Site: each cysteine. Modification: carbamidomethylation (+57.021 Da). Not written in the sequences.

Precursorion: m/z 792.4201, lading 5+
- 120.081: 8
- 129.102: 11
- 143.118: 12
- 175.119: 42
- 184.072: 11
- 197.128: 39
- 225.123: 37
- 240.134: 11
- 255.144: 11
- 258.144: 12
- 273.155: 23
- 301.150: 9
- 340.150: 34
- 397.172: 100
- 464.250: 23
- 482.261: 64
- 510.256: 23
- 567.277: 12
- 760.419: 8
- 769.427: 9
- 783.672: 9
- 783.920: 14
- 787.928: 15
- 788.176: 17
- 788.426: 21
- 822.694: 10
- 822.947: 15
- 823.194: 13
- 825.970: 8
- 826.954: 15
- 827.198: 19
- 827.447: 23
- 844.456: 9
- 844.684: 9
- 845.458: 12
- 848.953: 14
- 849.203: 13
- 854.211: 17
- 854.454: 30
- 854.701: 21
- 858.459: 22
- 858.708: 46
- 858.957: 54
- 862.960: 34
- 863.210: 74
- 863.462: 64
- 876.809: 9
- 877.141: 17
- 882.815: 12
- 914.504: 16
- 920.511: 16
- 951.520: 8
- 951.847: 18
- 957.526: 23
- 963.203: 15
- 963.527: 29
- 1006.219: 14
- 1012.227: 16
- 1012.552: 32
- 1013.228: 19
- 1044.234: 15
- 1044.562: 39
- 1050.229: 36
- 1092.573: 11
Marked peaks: 175.119 is y1 +R; 769.427 is y12^2; 825.970 is y13^2 +L; 882.815 is y21^3; 920.511 is y22^3 +L; 963.203 is y23^3 +Q; 1012.227 is y24^3 +F; 1050.229 is y25^3 +N; 225.123 is b2 +(-17.03)-QI; 340.150 is b3 +D; 397.172 is b4 +G; 510.256 is b5 +I; 567.277 is b6 +G; 1044.562 is y8-NH3; 760.419 is y12-H2O^2; 197.128 is a2; 482.261 is a5; 240.134 is internal-IGS-H2O; 258.144 is internal-IGS; 301.150 is internal-GSGV; 120.081 is Imm-F; 1012.552 is y24^3 M+1
Best candidate: (-17.03)-QIDGIGSGVNFQLNNQHKFNILILYSTTRKERDR
Probability correct: 90%
Elemental formula: C174H277N53O53
Calculated mass: 3957.0609 Da
Matched intensity: 40%
Backbone bonds with an ion: 13 of 33
Protein's organism: Homo sapiens
Observed mass: 3957.064 Da

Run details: The sample comes from Homo sapiens. The protease used was trypsin. Precursors were fragmented using HCD.